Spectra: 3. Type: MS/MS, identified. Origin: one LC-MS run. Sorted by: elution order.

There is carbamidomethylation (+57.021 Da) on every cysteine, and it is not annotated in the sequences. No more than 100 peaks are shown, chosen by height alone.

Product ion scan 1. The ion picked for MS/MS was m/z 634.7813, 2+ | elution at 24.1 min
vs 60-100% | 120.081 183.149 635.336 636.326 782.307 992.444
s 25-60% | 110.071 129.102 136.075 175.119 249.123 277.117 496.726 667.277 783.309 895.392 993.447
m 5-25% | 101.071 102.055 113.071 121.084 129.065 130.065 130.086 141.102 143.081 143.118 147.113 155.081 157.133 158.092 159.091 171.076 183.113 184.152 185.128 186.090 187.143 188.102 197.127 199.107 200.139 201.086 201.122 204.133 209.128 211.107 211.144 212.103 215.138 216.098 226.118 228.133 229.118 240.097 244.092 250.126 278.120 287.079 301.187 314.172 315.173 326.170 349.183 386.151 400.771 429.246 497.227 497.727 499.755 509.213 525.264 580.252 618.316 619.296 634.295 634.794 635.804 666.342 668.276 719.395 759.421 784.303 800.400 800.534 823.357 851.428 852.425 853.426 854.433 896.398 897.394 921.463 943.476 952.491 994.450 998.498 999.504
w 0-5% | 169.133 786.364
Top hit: FEPLDSACSSR (confidence 99%)
Ion assignments:
Imm-E	102.06
Imm-F	120.08
Imm-F isotope	121.08
y1-NH3	158.09
y1	175.12
a2	249.12
a2 isotope	250.13
b2	277.12
b2 isotope	278.12
int PLD	326.17
y3	349.18
y9²⁺	496.73
y9²⁺ isotope	497.23
y9²⁺ 2nd isotope	497.73
y4	509.21
y5	580.25
y6	667.28
y6 isotope	668.28
y7	782.31
y7 isotope	783.31
y8	895.39
y8 isotope	896.40
y8 2nd isotope	897.39
y9	992.44
y9 isotope	993.45
y9 2nd isotope	994.45

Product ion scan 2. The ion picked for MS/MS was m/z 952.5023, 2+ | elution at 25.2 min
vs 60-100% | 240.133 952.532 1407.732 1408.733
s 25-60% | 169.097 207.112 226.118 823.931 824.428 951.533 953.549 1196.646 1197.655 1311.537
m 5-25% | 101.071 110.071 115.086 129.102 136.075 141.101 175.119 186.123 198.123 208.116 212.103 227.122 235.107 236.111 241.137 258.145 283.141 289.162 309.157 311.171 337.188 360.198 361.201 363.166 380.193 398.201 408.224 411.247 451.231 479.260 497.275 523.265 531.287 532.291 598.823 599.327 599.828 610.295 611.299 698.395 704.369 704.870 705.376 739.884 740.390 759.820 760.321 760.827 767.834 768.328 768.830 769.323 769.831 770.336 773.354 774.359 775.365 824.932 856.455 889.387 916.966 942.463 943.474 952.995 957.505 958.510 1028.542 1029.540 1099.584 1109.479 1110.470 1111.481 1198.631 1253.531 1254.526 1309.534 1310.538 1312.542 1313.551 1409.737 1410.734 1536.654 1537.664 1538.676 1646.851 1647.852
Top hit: ASVPAAPNPAATSATSVHVR (confidence 99%)
Ion assignments:
Imm-H	110.07
y1	175.12
b3-H2O	240.13
b3-H2O isotope	241.14
b3	258.15
int APN	283.14
int PNP	309.16
b4-H2O	337.19
int APNP	380.19
b5-H2O	408.22
y3	411.25
int PAAPN	451.23
b6-H2O	479.26
b6	497.28
y12²⁺	598.82
y12²⁺ isotope	599.33
y12²⁺ 2nd isotope	599.83
y6	698.40
y14²⁺	704.37
y14²⁺ isotope	704.87
y14²⁺ 2nd isotope	705.38
y15²⁺	739.88
y15²⁺ isotope	740.39
y17²⁺	823.93
y17²⁺ isotope	824.43
y17²⁺ 2nd isotope	824.93
y8	856.46
y19²⁺	916.97
y9	957.51
y9 isotope	958.51
y10	1028.54
y10 isotope	1029.54
y11	1099.58
y12	1196.65
y12 isotope	1197.66
y14	1407.73
y14 isotope	1408.73
y14 2nd isotope	1409.74
y14 3rd isotope	1410.73
y17	1646.85
y17 isotope	1647.85

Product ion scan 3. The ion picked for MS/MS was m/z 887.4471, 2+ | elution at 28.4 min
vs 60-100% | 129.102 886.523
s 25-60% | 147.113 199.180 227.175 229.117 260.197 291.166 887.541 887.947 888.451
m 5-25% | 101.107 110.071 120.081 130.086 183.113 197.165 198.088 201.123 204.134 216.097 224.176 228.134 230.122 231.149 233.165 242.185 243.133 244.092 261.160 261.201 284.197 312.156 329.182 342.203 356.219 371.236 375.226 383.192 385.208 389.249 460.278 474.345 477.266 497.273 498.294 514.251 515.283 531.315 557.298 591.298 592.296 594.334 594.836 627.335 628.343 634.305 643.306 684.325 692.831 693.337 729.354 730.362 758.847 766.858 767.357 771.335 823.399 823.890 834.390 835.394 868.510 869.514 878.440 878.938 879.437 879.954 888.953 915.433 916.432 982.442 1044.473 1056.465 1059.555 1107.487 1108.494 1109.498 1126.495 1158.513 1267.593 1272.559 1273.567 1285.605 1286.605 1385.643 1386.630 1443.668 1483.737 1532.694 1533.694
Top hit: KIFINNEWHDSVSGK (confidence 99%)
Ion assignments:
a1	101.11
Imm-H	110.07
Imm-F	120.08
y1-H2O	129.10
y1-NH3	130.09
y1	147.11
y2	204.13
b2-H2O	224.18
b2	242.19
y3	291.17
b3	389.25
y5	477.27
y6	592.30
b11-NH3²⁺	684.33
b11²⁺	692.83
b11²⁺ isotope	693.34
y7	729.35
y7 isotope	730.36
y13²⁺	766.86
y13²⁺ isotope	767.36
y14²⁺	823.40
parent-H2O²⁺	878.44
parent-NH3²⁺	878.94
parent-NH3²⁺ isotope	879.44
y8	915.43
y8 isotope	916.43
y9	1044.47
y10	1158.51
y11	1272.56
y11 isotope	1273.57
y12	1385.64
b12	1483.74
y13	1532.69
y13 isotope	1533.69

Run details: Organism(s): Homo sapiens. The sample: run type: fraction series; strain: MHCC97H; material: cells; health: hepatocellular carcinoma; method: Q Exactive, data-dependent LC-MS/MS. Ions fragmented via HCD.